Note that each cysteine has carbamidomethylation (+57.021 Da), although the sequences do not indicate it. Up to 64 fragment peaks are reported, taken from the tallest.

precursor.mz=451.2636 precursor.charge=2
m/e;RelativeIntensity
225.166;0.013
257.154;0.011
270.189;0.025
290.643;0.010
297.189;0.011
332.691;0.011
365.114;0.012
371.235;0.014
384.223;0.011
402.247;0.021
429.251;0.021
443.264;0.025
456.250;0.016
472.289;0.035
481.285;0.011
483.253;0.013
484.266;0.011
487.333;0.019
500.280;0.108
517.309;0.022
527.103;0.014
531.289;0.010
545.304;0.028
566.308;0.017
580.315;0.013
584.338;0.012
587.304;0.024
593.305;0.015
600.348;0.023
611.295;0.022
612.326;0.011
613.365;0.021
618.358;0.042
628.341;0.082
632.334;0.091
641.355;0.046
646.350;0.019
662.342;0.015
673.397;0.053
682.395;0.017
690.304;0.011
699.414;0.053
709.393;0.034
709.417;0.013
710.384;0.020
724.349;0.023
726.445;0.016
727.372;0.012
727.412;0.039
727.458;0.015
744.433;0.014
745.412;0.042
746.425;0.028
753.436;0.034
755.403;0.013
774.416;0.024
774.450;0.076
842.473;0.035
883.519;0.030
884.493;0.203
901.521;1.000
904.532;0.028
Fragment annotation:
y3	402.247
y4	531.289
y5	632.334
y6	745.412
b2	270.189
b3	371.235
b4	500.280
b5	628.341
b6	727.412
b4-NH3	483.253
b6-H2O	709.393
b6-NH3	710.384
a4	472.289
a5	600.348
a6	699.414
prec	901.521
Putative peptide: RLTEQVR
ID confidence: 0.99
Elemental formula: C37H68N14O12
Monoisotopic mass: 900.5141 Da
Matched intensity: 58%
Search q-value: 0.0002
Protein: histidine kinase (CCNA_03171, A0A0H3CCG2)
Residues: 408-414
Organism: Caulobacter vibrioides
Neutral mass: 900.513 Da

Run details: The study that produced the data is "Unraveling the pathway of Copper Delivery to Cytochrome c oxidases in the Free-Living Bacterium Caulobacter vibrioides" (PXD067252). The sample was sourced from Caulobacter vibrioides NA1000. Experimental condition: strain: NA1000; material: whole cells. Proteolytic enzyme: trypsin. Data acquired on timsTOF Pro.